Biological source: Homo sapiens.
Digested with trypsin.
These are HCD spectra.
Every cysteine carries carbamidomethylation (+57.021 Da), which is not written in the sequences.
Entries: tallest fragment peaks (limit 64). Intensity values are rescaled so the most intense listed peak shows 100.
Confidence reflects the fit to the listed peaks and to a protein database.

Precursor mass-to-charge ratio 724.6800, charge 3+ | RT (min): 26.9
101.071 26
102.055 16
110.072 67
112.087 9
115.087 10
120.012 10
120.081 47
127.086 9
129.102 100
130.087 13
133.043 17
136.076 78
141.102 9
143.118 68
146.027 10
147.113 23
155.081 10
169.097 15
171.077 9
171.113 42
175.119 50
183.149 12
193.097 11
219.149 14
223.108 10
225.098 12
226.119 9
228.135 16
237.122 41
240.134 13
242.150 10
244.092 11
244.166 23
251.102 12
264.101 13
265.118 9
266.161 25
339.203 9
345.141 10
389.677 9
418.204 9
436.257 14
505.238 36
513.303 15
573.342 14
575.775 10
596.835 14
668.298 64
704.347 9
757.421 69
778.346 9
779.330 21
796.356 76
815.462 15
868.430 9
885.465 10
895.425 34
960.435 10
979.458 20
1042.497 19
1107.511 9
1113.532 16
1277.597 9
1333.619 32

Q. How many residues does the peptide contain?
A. It contains 19 residues.

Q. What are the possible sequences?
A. VAGCSVHKGYAFVQYSNER - confident, 99%

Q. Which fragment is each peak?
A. 101.071 imm(Q); 102.055 imm(E); 110.072 imm(H); 112.087 imm(R-NH3); 120.081 imm(F); 133.043 imm(C(cam)); 136.076 imm(Y); 143.118 a2; 171.113 b2; 175.119 y1; 223.108 YS-CO internal; 228.135 b3; 244.092 NE internal; 251.102 YS internal; 266.161 HK internal; 389.677 y6-H2O(2+); 418.204 y3; 505.238 y4; 668.298 y5; 778.346 y6-H2O; 779.330 y6-NH3; 796.356 y6; 895.425 y7; 1042.497 y8; 1113.532 y9; 1277.597 b12; 1333.619 y11

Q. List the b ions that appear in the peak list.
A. b2, b3 and b12.

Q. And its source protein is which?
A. RNA-binding protein Raly (RALY, Q9UKM9), residues 48 to 66.

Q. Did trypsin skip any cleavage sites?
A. Cleavage was missed after K8, for a total of 1.

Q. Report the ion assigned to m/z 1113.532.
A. For m/z 1113.532, the assignment is y9: the last 9 residues (AFVQYSNER), charge 1+.